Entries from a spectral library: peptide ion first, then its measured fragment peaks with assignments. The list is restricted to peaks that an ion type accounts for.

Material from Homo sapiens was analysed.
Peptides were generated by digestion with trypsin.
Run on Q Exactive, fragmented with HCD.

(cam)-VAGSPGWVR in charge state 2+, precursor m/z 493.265
70.07; 31 P immonium
72.08; 21 V immonium
129.10; 100 a1
155.08; 4 int. PG
158.09; 3 y1-17
159.09; 6 W immonium
175.12; 19 y1
200.14; 26 a2
228.13; 8 b2
285.16; 3 b3
341.16; 3 int. PGW
597.31; 4 y5-17
614.34; 10 y5
758.39; 22 y7
829.43; 15 y8
Est. probability: 85%